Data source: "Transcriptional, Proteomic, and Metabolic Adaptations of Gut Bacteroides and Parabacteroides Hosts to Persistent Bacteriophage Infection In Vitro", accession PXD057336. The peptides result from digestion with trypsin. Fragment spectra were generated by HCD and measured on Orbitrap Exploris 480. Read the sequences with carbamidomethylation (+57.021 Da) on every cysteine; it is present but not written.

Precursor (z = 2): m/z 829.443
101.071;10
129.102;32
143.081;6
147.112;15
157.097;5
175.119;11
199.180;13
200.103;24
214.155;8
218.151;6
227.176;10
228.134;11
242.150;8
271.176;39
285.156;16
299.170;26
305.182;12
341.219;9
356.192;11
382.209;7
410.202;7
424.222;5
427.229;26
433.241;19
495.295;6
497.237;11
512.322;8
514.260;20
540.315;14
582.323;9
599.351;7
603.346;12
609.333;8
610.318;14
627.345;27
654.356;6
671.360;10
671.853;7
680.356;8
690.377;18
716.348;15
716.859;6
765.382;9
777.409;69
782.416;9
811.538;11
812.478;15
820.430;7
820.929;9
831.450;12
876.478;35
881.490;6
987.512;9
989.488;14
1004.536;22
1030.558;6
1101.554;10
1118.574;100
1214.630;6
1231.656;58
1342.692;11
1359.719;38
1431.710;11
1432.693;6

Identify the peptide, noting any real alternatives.
AAGVQINQVSSGLGASAK
Assignment confidence: confident, 99%

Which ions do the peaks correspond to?
147.112 is y1 | 218.151 is y2 | 305.182 is y3 | 433.241 is y5 | 603.346 is y7 | 690.377 is y8 | 777.409 is y9 | 876.478 is y10 | 1004.536 is y11 | 1118.574 is y12 | 1231.656 is y13 | 1359.719 is y14 | 143.081 is b2 | 200.103 is b3 | 299.170 is b4 | 427.229 is b5 | 540.315 is b6 | 654.356 is b7 | 782.416 is b8 | 881.490 is b9 | 129.102 is y1-H2O | 987.512 is y11-NH3 | 1101.554 is y12-NH3 | 1214.630 is y13-NH3 | 1342.692 is y14-NH3 | 671.360 is y14-H2O^2 | 671.853 is y14-NH3^2 | 410.202 is b5-NH3 | 765.382 is b8-NH3 | 271.176 is a4 | 512.322 is a6 | 820.929 is precursor-NH3^2 | 157.097 is GV internal | 214.155 is QI-CO internal | 228.134 is VQ internal | 242.150 is QI internal | 285.156 is GVQ internal | 341.219 is VQI internal | 356.192 is QIN internal | 101.071 is imm(Q)